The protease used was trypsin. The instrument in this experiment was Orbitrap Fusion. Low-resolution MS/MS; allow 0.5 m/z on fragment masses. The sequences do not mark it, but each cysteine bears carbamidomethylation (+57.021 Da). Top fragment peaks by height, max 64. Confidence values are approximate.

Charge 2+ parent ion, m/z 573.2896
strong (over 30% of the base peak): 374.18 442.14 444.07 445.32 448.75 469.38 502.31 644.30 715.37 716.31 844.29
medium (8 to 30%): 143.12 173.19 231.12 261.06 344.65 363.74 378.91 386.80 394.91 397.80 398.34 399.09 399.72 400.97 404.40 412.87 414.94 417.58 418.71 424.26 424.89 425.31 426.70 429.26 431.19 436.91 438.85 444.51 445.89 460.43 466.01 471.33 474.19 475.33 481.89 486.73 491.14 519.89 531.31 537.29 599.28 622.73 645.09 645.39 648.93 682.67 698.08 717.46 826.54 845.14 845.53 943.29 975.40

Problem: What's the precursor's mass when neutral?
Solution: First m/z − 1.00728, then × 2: 1144.565 Da.

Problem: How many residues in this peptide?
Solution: 12 residues.

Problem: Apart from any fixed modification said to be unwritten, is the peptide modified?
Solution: No reportable modification.

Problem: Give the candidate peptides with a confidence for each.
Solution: AVMEAAAQAGAR - 99%

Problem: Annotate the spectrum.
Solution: 374.18 y4, 502.31 y5, 644.30 y7, 715.37 y8, 844.29 y9, 975.40 y10, 431.19 b4, 143.12 a2, 474.19 a5, 716.31 y8 M+1, 845.14 y9 M+1

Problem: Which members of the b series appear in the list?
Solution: b4.